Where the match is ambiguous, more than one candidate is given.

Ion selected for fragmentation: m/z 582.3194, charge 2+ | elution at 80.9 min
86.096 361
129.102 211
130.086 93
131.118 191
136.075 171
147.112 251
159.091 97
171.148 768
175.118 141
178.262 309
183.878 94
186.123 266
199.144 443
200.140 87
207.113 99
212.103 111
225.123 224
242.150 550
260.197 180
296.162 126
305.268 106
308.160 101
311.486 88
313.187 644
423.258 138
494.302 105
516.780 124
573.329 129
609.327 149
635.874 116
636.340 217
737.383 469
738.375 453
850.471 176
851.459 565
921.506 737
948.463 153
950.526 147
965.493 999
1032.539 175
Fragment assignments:
147.112 y1
260.197 y2
423.258 y3
494.302 y4
609.327 y5
738.375 y6
851.459 y7
965.493 y8
199.144 b2
313.187 b3
129.102 y1-H2O
130.086 y1-NH3
948.463 y8-NH3
296.162 b3-NH3
171.148 a2
86.096 imm. L/I
136.075 imm. Y
Likeliest peptide: VVNLEDAYIK [0.99]
Modifications: none
Molecular formula: C53H86N12O17
Calculated mass: 1162.6234 Da
Intensity explained: 55%
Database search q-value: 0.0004
Measured neutral mass: 1162.624 Da

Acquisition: Proteolytic enzyme: trypsin. Fragmentation mode: HCD.